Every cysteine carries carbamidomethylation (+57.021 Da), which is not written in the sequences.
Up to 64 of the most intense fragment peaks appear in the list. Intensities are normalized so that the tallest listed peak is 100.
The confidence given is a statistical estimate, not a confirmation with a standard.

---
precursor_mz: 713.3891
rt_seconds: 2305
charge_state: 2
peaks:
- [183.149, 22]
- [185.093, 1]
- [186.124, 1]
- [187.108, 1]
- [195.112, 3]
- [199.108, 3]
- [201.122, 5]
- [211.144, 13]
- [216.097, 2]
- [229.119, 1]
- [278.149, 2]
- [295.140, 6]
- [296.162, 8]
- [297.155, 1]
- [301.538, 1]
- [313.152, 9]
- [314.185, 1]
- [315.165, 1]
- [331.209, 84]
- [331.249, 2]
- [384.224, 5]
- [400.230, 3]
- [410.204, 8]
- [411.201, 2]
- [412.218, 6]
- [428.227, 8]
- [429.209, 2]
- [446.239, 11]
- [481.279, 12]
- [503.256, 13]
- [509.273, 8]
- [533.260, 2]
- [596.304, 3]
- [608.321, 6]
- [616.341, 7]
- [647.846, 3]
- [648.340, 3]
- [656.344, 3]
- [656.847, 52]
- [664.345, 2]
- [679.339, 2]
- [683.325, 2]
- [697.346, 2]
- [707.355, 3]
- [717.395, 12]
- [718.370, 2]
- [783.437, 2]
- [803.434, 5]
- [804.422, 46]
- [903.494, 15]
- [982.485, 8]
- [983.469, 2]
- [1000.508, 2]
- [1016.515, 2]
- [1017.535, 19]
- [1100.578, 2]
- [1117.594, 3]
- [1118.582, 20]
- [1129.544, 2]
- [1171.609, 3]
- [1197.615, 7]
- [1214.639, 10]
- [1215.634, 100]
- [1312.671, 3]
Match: IPPTNVSTLGN[+0.9840]GVR
Assignment confidence: 99%
Other contenders: none close
Modifications: deamidation on N11; Monoisotopic mass: 1424.7623 Da; Intensity explained: 85%; Bonds covered: 11 of 13; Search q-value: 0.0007; From protein: Mitochondrial processing peptidase, beta subunit,putative,metallo-peptidase, Clan ME, Family M16 (LMXM_34_1380, E9B617); Protein positions: 31-44; Observed mass: 1424.764 Da; Residues the ladder does not order: G12-R14
Identified fragments: a2 = 183.15 | int(VS) = 187.11 | int(PP) = 195.11 | int(PT) = 199.11 | b2 = 211.14 | int(TN) = 216.10 | int(PPT-H2O) = 278.15 | int(PTN-H2O) = 295.14 | int(PPT) = 296.16 | int(TNV-H2O) = 297.16 | int(PTN) = 313.15 | y3-NH3 = 314.19 | int(TNV) = 315.17 | y3 = 331.21 | int(PPTN) = 410.20 | int(PTNV) = 412.22 | y4-H2O = 428.23 | y4-NH3 = 429.21 | y4 = 446.24 | y5 = 503.26 | y10²⁺ = 509.27 | int(PPTNVS) = 596.30 | y12²⁺ = 608.32 | y6 = 616.34 | y13-H2O²⁺ = 647.85 | y13-NH3²⁺ = 648.34 | y13²⁺ = 656.85 | y7 = 717.40 | y8 = 804.42 | y9 = 903.49 | y10-NH3 = 1000.51 | y10 = 1017.54 | y11-H2O = 1100.58 | y11 = 1118.58 | y12-H2O = 1197.62 | y12 = 1215.63

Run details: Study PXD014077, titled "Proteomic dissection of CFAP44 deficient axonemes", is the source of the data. Biological source: Leishmania mexicana MHOM/GT/2001/U1103. Promastigotes extracted with 1% octylglucoside, then 1M NaCl; flagellar skeletons purified by sucrose gradient centrifugation; FASP tryptic digestion; LC-MS/MS on Q Exactive; label-free quantitation (SINQ). Sample conditions: strain: MHOM/GT/2001/U1103 Cas9 T7; material: flagellar skeletons (axonemes) of promastigotes; genotype: parental (Cas9 T7); extract: detergent- and salt-insoluble flagellar skeleton fraction. Digestion enzyme: trypsin. Fragment spectra were generated by HCD and measured on Q Exactive.